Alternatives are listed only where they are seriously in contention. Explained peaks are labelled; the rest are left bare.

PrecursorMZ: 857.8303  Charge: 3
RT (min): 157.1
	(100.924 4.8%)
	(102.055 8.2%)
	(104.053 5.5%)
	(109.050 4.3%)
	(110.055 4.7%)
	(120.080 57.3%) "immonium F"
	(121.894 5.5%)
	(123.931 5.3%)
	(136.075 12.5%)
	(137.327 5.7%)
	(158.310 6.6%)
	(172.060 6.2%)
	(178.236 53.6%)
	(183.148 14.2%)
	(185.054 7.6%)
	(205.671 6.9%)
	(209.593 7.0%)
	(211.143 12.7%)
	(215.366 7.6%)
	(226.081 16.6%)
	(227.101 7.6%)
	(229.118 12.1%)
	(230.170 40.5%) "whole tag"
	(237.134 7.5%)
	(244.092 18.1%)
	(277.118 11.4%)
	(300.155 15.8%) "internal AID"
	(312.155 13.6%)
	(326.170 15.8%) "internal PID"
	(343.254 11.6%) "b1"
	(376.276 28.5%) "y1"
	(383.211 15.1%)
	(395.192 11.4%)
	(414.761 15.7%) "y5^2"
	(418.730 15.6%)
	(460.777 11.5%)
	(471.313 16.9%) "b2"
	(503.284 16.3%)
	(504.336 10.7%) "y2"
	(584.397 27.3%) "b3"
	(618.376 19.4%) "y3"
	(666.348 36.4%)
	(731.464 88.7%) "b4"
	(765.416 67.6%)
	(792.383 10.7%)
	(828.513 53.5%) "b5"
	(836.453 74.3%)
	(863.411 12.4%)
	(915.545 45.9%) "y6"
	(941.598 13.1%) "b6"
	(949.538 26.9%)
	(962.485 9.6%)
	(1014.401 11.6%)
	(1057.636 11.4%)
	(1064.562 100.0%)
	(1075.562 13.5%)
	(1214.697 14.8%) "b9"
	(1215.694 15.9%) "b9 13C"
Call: [+229.1629]-IQIFPIDSAIDTISPLNQK[+229.1629]
Est. probability: 0.99
Mods: a TMT 6/10/11-plex tag on the N-terminus and a TMT 6/10/11-plex tag on K19
Formula: C112[13C]8H197N25[15N]2O34
Calculated monoisotopic mass: 2570.4725 Da
Backbone bonds with an ion: 12 of 18
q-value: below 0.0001
Source protein: Protein phosphatase 1 regulatory subunit 21 (PPP1R21, A0ABI7X8P7)
Measured neutral mass: 2570.469 Da
Order not shown by the fragments: D7-A9, I10-I13, P15-L16

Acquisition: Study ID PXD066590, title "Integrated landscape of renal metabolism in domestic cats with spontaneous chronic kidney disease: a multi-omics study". Sample organism: Felis catus. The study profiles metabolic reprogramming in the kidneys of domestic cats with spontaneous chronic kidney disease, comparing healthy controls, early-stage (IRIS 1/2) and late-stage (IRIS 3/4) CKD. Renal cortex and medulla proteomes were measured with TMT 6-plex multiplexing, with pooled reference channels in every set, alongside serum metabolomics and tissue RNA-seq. Conditions of this sample: material: kidney cortex. Proteolytic enzyme: trypsin. Spectrometer: Orbitrap Fusion Lumos.